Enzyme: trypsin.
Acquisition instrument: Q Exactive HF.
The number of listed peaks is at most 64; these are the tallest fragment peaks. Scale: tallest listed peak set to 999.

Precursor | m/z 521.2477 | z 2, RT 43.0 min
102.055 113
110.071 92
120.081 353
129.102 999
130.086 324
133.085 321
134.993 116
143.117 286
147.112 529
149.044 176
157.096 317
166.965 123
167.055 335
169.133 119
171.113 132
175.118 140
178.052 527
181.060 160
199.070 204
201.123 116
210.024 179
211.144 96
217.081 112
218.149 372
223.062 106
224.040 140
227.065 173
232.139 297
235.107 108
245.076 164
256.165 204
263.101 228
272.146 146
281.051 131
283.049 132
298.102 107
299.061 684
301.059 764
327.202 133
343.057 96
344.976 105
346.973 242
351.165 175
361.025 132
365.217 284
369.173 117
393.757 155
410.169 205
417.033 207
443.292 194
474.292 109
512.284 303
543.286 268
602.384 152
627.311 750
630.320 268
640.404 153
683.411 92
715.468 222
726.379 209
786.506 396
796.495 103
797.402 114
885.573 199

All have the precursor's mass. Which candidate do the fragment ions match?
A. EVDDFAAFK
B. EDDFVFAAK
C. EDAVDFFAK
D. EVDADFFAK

Candidate C. The counts of b and y ions that match are 2 for A, 3 for B, 7 for C and 5 for D.

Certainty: 99%
Peaks accounted for:
ion	m/z
a1+	102.055
F immonium	120.081
y1-H2O+	129.102
y1-NH3+	130.086
y1+	147.112
y2-NH3+	201.123
a2+	217.081
y2+	218.149
b2-H2O+	227.065
b2+	245.076
b3-H2O+	298.102
y3+	365.217
internal DFF	410.169
y4+	512.284
y5+	627.311
y6+	726.379